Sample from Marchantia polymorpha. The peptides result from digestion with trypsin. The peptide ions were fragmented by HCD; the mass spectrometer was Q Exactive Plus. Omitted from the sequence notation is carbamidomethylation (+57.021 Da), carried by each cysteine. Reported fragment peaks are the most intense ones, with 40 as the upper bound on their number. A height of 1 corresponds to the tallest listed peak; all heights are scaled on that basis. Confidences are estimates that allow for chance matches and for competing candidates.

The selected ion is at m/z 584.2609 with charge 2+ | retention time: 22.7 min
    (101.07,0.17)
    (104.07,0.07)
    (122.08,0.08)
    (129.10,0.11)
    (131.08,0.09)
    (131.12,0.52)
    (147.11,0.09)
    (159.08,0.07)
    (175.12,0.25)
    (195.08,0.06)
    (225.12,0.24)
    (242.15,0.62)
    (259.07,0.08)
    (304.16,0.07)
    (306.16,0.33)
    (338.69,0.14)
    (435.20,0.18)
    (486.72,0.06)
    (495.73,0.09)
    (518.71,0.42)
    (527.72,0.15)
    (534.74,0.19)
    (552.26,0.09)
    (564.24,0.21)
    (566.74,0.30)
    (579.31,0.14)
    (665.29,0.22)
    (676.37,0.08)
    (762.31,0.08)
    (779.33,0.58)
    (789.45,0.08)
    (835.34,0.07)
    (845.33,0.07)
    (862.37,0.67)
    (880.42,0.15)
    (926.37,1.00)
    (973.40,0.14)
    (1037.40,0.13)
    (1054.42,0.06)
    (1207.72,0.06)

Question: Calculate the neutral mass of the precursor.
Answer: 1166.507 Da, which is the difference m/z − 1.00728 multiplied by 2.

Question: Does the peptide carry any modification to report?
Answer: Yes, the peptide has oxidation on M3.

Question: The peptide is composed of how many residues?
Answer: Peptide length = 9 residues.

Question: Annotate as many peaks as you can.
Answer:
  175.12 y1
  306.16 y2
  435.20 y3
  564.24 y4
  665.29 y5
  779.33 y6
  926.37 y7
  1054.42 y8
  527.72 y8^2
  242.15 b2
  862.37 b7
  762.31 y6-NH3
  1037.40 y8-NH3
  518.71 y8-H2O^2
  225.12 b2-NH3
  845.33 b7-NH3
  552.26 p-CH4SO^2
  101.07 immonium Q

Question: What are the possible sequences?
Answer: LQM[Oxidation]NTEEMR [0.99]

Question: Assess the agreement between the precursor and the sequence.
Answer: The calculated m/z is 584.2603, so the error is +1.1 ppm.

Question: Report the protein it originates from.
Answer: Uncharacterized protein (AXG93_2587s1150, A0A176WQK5), residues 87 to 95.